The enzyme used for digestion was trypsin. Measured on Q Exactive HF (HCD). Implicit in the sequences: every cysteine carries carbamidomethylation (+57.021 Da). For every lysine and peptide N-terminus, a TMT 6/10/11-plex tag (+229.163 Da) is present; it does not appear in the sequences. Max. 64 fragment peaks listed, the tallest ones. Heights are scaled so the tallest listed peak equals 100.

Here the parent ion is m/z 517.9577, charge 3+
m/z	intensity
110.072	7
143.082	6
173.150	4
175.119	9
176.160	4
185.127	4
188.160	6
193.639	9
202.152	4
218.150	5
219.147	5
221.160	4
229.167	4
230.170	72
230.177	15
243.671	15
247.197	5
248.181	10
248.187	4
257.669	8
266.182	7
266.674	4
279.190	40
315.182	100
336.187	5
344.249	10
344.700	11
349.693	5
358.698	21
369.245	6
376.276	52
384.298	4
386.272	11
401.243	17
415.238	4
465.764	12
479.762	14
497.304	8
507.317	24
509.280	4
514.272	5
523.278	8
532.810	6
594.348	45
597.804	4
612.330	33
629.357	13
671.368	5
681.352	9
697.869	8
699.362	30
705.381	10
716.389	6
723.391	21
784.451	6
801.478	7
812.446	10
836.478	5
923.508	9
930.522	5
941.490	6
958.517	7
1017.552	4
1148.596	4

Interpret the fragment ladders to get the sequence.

The precursor ion at m/z 517.9577 carries charge 3+, so its neutral mass is 1550.851 Da.

Start at 19.018 (water plus a proton) and follow the y series from the C-terminus:
y1 376.276: +357.258 = K(+229.16)
y2 507.317: +131.041 = M
y3 594.348: +87.031 = S
y4 723.391: +129.043 = E
y5 836.478: +113.087 = L/I
y6 923.508: +87.030 = S
From the last y ion up to MH+: 628.35 = residues left unassigned

b ions, from the N-terminus, starting at a proton (1.007):
b1 386.272: +385.265 = R with the terminal +229.16
b3 629.357: +243.085 = a gap that fits D + Q, or E + N, or G + W (order open)
b4 716.389: +87.032 = S
b6 958.517: +242.128 = a gap that fits E + L/I (order open)
(MH+ - H2O) less the final b ion: 575.33 = residues left unassigned

From these steps alone: R[243.085]SLESMK. L stands for leucine or isoleucine, which have the same mass.

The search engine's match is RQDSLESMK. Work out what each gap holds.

243.085 Da is QD, whose residues add up to 243.086.
Whole peptide: calculated 1550.849 Da, measured 1550.851.

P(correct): 99%
Explained peaks:
376.28  y1
507.32  y2
594.35  y3
723.39  y4
836.48  y5
923.51  y6
386.27  b1
193.64  b1^2+
257.67  b2^2+
629.36  b3
315.18  b3^2+
716.39  b4
358.70  b4^2+
415.24  b5^2+
958.52  b6
479.76  b6^2+
523.28  b7^2+
705.38  y4-H2O
497.30  b2-NH3
612.33  b3-NH3
699.36  b4-NH3
349.69  b4-H2O^2+
812.45  b5-NH3
941.49  b6-NH3
514.27  b7-H2O^2+
930.52  a6
230.17  tag ion